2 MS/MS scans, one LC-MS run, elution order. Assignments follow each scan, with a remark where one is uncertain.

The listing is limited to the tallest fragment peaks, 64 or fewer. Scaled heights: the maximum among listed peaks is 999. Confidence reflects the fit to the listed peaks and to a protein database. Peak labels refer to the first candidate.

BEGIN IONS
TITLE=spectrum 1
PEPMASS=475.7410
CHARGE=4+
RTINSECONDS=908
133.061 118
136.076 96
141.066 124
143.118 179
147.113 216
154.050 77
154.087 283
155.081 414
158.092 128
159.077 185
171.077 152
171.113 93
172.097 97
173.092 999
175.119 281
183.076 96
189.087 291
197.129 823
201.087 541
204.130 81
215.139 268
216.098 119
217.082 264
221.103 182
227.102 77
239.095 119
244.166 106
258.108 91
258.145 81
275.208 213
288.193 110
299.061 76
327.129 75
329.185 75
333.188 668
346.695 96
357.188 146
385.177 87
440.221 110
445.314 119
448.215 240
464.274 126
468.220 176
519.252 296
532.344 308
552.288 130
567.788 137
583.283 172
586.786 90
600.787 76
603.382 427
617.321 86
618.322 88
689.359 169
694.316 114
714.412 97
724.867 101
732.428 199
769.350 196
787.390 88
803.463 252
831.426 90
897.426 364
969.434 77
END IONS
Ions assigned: a(2) (173.092) | b(2) (201.087) | y(6) (603.382) | y(5) (532.344) | y(8) (803.463) | y(1) (147.113) | y(2) (275.208) | y(7) (732.428) | int. ASG (216.098) | y(4) (445.314) | b(6)-NH3 (694.316) | y(7)-H2O (714.412) | b(2)-H2O (183.076) | int. SGL (258.145) | b(8) (969.434) | int. ASGL (329.185)
Ranked matches:
1) AEAE[+57.0215]RPEEQAEASGLKK (25%)
2) [+57.0215]-AEAERPEEQAEASGLKK (15%)
3) AEAERPE[+57.0215]EQAEASGLKK (15%)
4) AEAERPEE[+57.0215]QAEASGLKK (10%)
5) something unlisted (35%)
The site of the modification is ambiguous.

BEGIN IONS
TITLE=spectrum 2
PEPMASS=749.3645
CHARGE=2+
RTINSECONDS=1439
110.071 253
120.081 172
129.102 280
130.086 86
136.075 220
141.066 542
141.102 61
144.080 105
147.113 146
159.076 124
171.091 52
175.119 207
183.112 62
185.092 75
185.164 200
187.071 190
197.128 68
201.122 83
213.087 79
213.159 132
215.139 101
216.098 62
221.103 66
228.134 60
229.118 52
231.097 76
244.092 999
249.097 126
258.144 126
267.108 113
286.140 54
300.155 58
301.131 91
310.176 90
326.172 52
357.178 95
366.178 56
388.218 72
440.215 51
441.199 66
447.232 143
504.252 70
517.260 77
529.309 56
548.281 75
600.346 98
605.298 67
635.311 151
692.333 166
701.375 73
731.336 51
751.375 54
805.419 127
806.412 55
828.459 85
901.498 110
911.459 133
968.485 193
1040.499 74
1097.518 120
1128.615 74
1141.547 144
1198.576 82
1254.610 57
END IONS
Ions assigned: b(2) (244.092) | y(1)-H2O (129.102) | immonium H (110.071) | immonium Y (136.075) | y(5) (635.311) | y(1) (147.113) | y(9) (1141.547) | y(3) (447.232) | y(7) (911.459) | b(3) (357.178) | y(2) (310.176) | y(1)-NH3 (130.086) | y(4) (548.281) | y(8) (1040.499) | a(2) (216.098) | b(4)-H2O (440.215)
Ranked matches:
1) [+57.0215]-ADLTEYLSTHYK (35%)
2) AD[+57.0215]LTEYLSTHYK (30%)
3) something unlisted (35%)
The site of the modification is ambiguous.

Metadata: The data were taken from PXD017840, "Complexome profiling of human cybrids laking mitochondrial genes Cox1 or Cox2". Material from Homo sapiens was analysed. Sample conditions: run type: fraction series; strain: 143B osteosarcoma-derived cybrid; genotype: lacking mitochondrial MT-CO2 (Cox2); extract: blue-native gel slice, in-gel tryptic digest; fraction: 31. Digestion enzyme: trypsin. Run on Q Exactive, fragmented with HCD.